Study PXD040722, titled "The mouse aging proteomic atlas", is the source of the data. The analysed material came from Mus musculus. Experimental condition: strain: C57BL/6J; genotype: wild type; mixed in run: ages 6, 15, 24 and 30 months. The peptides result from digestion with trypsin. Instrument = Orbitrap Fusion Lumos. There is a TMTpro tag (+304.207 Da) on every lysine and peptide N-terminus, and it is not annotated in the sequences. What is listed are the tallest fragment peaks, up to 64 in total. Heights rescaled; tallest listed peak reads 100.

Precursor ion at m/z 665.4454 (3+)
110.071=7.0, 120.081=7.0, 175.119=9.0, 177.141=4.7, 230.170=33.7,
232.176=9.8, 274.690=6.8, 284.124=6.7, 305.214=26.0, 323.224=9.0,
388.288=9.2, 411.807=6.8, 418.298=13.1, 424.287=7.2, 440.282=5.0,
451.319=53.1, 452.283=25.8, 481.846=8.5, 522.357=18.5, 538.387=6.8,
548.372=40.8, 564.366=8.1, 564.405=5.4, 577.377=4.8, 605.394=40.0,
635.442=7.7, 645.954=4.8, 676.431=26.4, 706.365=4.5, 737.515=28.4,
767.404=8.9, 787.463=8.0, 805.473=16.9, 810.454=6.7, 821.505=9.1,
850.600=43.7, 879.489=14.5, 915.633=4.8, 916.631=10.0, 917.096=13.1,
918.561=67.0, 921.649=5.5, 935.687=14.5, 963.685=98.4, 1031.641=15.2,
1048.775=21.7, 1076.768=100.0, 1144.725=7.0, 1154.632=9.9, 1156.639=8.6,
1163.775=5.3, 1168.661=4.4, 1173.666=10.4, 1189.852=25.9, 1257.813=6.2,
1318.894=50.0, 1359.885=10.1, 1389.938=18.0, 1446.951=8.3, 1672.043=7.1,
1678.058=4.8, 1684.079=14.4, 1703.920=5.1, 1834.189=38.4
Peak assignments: y1 +K at 451.32, y2 +P at 548.37, y2++ at 274.69, y3 +G at 605.39, y4 +A at 676.43, y5 +E at 805.47, y6 +L at 918.56, y7 +L at 1031.64, y8 +L at 1144.73, y9 +I at 1257.81, b1 +K at 737.52, b2 +I at 850.60, b3 +L at 963.69, b4 +L at 1076.77, b5 +L at 1189.85, b6 +E at 1318.89, b7 +A at 1389.94, b8 +G at 1446.95, y5-H2O at 787.46, a3 at 935.69, a4 at 1048.78, tag ion at 305.21
Interpretation: KILLLEAGPK
Conf.: very high
Runners-up: nothing close
Monoisotopic mass: 1993.3121 Da; Bond coverage: 9 of 9; Taxon: Mus musculus; Observed mass: 1993.314 Da; Residues whose order the peaks leave open: none